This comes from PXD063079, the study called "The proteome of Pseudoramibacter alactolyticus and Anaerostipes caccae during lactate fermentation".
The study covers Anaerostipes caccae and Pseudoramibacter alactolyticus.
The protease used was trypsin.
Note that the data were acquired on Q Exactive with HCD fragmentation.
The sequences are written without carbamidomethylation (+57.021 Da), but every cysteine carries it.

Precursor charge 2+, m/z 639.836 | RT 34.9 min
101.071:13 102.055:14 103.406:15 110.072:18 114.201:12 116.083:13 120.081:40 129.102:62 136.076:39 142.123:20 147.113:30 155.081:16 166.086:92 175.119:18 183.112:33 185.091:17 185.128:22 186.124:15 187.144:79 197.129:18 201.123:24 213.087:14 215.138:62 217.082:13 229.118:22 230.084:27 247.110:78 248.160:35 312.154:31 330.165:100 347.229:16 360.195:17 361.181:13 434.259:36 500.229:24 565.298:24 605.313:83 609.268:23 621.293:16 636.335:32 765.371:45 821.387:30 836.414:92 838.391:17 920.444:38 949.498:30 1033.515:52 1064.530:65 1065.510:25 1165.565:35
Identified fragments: {"102.055": "Imm-E", "129.102": "y1-H2O", "147.113": "y1", "183.112": "internal VT-H2O", "185.128": "internal LA", "187.144": "a2", "197.129": "b2-H2O", "201.123": "internal VT", "215.138": "b2", "217.082": "internal TD", "229.118": "internal DL", "248.160": "y2", "312.154": "b3-H2O", "330.165": "b3", "347.229": "y3", "434.259": "y4", "565.298": "y5", "636.335": "y6", "765.371": "y7", "836.414": "y8", "949.498": "y9", "1064.530": "y10", "1165.565": "y11"}
Candidates, best first:
1. ITDLAEAMSVTK (prob. 99%)
PTMs: none
Chemical formula: C54H95N13O20S
Share of listed intensity explained: 54%
Cleavages seen: 11 of 11
Neutral mass: 1277.657 Da